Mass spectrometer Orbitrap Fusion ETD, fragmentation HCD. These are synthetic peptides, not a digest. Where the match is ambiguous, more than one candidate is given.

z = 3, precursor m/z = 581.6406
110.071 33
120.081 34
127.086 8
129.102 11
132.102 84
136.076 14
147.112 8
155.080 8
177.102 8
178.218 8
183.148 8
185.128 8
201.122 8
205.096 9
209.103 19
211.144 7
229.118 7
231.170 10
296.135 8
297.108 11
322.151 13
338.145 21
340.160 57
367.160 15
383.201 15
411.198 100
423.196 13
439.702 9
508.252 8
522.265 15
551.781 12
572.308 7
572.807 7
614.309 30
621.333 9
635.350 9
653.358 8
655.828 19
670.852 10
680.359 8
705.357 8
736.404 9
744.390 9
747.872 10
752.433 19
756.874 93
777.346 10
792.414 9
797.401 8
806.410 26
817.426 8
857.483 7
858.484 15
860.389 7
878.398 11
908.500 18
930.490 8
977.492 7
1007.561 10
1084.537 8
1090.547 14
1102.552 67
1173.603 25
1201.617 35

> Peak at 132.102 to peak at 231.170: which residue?
The peaks are 99.068 apart, matching valine (V) with residue mass 99.068.

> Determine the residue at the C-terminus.
Residue: leucine or isoleucine (L/I).

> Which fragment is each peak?
110.071 imm(H)
127.086 int(PG-CO)
132.102 y1
155.080 int(PG)
209.103 int(HA)
231.170 y2
322.151 b3-H2O
340.160 b3
367.160 int(PPGD)
383.201 a4
411.198 b4
423.196 int(HLGD)
439.702 b9 2+
508.252 b5
614.309 b12 2+
635.350 y6-H2O
653.358 y6
670.852 b13 2+
747.872 b15-H2O 2+
752.433 y7
756.874 b15 2+
777.346 b8
797.401 b16-H2O 2+
806.410 b16 2+
860.389 b9-H2O
878.398 b9
1090.547 b11

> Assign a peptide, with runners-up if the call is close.
TTHAPPGDTLVHLGDVL (secure)

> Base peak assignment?
That's b4 at m/z 411.198, in other words the first 4 residues (TTHA), charge 1+.

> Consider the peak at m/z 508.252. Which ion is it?
The peak at m/z 508.252 is assigned to b5, which represents the first 5 residues (TTHAP), charge 1+.